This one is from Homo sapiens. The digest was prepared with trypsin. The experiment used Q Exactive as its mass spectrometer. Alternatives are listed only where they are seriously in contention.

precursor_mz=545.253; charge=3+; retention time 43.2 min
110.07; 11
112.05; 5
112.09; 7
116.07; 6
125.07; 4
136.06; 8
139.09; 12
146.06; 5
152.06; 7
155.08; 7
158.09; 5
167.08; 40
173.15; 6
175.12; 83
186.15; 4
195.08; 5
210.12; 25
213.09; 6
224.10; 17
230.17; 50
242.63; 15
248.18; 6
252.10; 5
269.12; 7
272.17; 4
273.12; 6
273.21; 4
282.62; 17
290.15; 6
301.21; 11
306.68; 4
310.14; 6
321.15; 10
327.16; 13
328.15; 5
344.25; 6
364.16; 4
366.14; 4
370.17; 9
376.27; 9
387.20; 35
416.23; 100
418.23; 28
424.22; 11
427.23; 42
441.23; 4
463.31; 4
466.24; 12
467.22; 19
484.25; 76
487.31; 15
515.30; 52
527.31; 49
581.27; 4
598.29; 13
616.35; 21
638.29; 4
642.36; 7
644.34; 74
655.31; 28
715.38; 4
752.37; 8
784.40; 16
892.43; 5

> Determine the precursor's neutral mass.
Applying (m/z − 1.00728) × 3 yields 1632.737 Da.

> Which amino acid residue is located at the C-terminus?
R = arginine.

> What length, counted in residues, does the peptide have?
Length: 13 residues.

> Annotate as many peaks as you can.
| m/z | ion |
|---|---|
| 112.09 | Imm-R-NH3 |
| 155.08 | int(PG) |
| 158.09 | y(1)-NH3 |
| 175.12 | y(1) |
| 213.09 | int(PD) |
| 230.17 | intact tag |
| 242.63 | y(4)++ |
| 269.12 | int(PGN) |
| 273.12 | y(2)-NH3 |
| 273.21 | a(1) |
| 290.15 | y(2) |
| 301.21 | b(1) |
| 310.14 | int(PPD) |
| 370.17 | y(3)-NH3 |
| 387.20 | y(3) |
| 416.23 | b(2) |
| 466.24 | y(4)-H2O |
| 467.22 | y(4)-NH3 |
| 484.25 | y(4) |
| 487.31 | a(3) |
| 515.30 | b(3) |
| 581.27 | y(5)-NH3 |
| 598.29 | y(5) |
| 616.35 | a(4) |
| 638.29 | y(6)-NH3 |
| 644.34 | b(4) |
| 655.31 | y(6) |
| 715.38 | b(5) |
| 752.37 | y(7) |
| 784.40 | b(6)-H3PO4 |
| 892.43 | y(9)-H3PO4 |

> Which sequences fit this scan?
1. [TMT6plex]-ADVEAS[Phospho]PGNPPDR | very high

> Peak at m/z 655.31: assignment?
The ion observed at m/z 655.31 is y(6). It represents the last 6 residues (GNPPDR), charge 1+.

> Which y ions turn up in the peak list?
y1, y2, y3, y4, y5, y6 and y7.

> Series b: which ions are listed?
b1, b2, b3, b4 and b5.